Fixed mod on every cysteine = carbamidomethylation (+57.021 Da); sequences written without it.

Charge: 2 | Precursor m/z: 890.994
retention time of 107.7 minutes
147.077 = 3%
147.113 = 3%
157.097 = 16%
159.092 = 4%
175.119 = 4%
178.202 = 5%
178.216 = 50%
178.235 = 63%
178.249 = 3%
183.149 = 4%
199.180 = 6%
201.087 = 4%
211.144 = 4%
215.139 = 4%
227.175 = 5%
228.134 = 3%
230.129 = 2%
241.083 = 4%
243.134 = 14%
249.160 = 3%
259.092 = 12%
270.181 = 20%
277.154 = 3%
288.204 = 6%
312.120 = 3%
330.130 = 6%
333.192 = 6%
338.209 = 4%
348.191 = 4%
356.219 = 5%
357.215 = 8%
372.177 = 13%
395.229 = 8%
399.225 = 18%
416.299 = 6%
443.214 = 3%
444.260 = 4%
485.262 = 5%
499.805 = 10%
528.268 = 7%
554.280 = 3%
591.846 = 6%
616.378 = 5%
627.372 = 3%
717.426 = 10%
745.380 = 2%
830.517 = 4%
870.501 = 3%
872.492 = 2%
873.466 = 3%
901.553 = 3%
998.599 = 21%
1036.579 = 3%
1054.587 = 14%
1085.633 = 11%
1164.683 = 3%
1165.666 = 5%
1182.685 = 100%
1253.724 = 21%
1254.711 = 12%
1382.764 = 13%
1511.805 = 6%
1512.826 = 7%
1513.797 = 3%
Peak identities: y1 +K at 147.113, y3 +LR at 416.299, y5 +AE at 616.378, y6 +T at 717.426, y7 +L at 830.517, y8 +A at 901.553, y9 +P at 998.599, y9++ at 499.805, y10 +S at 1085.633, y11 +P at 1182.685, y11++ at 591.846, y12 +A at 1253.724, y13 +E at 1382.764, y14 +E at 1511.805, b1 +(carb)-L at 157.097, b2 +L at 270.181, b3 +E at 399.225, b4 +E at 528.268, y11-H2O at 1164.683, y11-NH3 at 1165.666, internal EA at 201.087, internal LT at 215.139, internal EE-H2O at 241.083, internal LE at 243.134, internal EE at 259.092, internal EEA-H2O at 312.120, internal EEA at 330.130, internal ALTA at 357.215, internal LEE at 372.177, internal LEEA at 443.214
Peptide call: (carb)-LLEEAPSPALTAELRK
P(correct): 90%
Modifications: carbamylation on the N-terminus
Share of listed intensity explained: 58%
Cleavages seen: 13 of 15
Neutral mass: 1779.973 Da
Residues whose order the peaks leave open: A12-E13, L14-R15

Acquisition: Source organism: Arabidopsis thaliana. Experimental condition: strain: Col-0; method: IP-MS, 140 min gradient, Orbitrap. The digesting enzyme was trypsin. The data were collected using HCD fragmentation.